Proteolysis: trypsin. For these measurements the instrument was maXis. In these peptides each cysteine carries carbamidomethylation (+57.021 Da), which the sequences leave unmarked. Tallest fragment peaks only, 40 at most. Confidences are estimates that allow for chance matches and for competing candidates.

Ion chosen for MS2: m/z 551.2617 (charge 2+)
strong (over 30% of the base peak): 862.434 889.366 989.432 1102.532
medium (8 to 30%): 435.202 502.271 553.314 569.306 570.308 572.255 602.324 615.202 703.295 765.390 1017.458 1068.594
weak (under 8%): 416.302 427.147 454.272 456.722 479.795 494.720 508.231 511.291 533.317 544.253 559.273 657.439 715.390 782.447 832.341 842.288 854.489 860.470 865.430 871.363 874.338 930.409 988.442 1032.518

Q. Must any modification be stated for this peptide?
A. None.

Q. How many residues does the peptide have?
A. 9 residues long.

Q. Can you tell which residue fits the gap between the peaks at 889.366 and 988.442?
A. The difference is 99.076, which corresponds to valine (V), residue mass 99.068.

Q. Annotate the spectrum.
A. 435.202 = y3, 572.255 = y4, 703.295 = y5, 832.341 = y6, 889.366 = y7, 988.442 = y8, 494.720 = y8 2+, 871.363 = y7-H2O

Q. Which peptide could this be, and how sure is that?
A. {"LVGEMHCQK": 0.99}

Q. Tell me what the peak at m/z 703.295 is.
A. The signal at m/z 703.295 is annotated y5: the last 5 residues (MHCQK), charge 1+.

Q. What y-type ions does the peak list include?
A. y3, y4, y5, y6, y7 and y8.

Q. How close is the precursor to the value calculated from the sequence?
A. The expected m/z is 551.2626, making the error -1.7 ppm.